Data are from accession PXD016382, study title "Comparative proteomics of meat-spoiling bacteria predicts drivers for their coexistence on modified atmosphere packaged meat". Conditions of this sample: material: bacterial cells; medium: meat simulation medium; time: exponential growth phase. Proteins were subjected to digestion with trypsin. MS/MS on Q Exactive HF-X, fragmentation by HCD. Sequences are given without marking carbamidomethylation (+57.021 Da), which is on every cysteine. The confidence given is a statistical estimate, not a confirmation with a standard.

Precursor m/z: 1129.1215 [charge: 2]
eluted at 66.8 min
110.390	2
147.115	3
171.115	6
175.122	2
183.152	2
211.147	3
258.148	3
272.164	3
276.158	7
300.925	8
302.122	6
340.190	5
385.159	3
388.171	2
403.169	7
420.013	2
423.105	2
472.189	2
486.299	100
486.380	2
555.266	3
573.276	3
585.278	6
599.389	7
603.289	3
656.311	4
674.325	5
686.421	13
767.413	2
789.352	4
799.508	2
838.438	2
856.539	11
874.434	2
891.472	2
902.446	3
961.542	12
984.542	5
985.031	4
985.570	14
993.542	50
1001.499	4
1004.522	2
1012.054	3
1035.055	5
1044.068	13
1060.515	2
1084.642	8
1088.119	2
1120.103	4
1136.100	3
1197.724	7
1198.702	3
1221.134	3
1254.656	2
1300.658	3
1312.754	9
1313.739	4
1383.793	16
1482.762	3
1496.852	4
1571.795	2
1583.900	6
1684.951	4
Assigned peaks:
147.12 → y1
276.16 → y2
486.30 → y4
599.39 → y5
686.42 → y6
799.51 → y7
856.54 → y8
985.57 → y9
1084.64 → y10
1197.72 → y11
1312.75 → y12
1383.79 → y13
1496.85 → y14
1583.90 → y15
1684.95 → y16
993.54 → y19^2
1044.07 → y20^2
171.12 → b2
272.16 → b3
573.28 → b6
674.33 → b7
874.43 → b9
1060.52 → b11
1571.80 → b16
258.15 → y2-H2O
961.54 → y19-CH4SO^2
984.54 → y19-H2O^2
985.03 → y19-NH3^2
1035.06 → y20-H2O^2
555.27 → b6-H2O
656.31 → b7-H2O
1254.66 → b13-H2O
1120.10 → p-H2O^2
183.15 → internal IP-CO
211.15 → internal IP
302.12 → internal PGM[Oxidation]
340.19 → internal PIE
403.17 → internal TPGM[Oxidation]
603.29 → internal PGM[Oxidation]TSI
Best hit: VATPGM[Oxidation]TSIADLVEGLSIPIEK
How sure: 0.99
Molecular formula: C99H169N23O34S
Calculated monoisotopic mass: 2256.1923 Da
Share of listed intensity explained: 83%
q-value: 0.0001
Protein's organism: Brochothrix thermosphacta
Observed mass: 2256.228 Da
Residues the ladder does not order: V1-A2, P4-M6, P19-I20